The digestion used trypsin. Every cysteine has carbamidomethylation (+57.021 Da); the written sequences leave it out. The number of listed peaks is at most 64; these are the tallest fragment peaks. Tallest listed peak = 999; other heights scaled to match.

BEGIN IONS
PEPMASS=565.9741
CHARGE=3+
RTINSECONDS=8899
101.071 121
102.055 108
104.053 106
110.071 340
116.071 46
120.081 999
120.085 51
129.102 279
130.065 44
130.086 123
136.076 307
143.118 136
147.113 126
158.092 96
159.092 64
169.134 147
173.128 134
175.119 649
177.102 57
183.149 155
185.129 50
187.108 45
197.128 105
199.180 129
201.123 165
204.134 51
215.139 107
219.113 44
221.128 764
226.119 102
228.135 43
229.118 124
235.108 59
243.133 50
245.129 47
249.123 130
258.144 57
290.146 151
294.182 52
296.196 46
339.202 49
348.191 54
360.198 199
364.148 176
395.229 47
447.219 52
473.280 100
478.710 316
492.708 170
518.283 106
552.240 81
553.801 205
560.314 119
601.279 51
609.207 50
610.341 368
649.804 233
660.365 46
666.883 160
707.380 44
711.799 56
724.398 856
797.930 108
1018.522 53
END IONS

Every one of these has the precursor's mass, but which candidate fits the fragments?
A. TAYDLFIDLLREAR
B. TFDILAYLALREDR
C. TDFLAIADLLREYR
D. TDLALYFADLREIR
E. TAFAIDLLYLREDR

Option B: TFDILAYLALREDR.

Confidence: 0.99
Peak labels:
175.12 y1
290.15 y2
518.28 y8++
553.80 y9++
610.34 y10++
666.88 y11++
724.40 y12++
797.93 y13++
249.12 b2
364.15 b3
158.09 y1-NH3
1018.52 y8-NH3
221.13 a2
185.13 int(LA)
201.12 int(DI-CO)
229.12 int(DI)
235.11 int(AY)
348.19 int(LAY)
102.06 imm. E
120.08 imm. F
136.08 imm. Y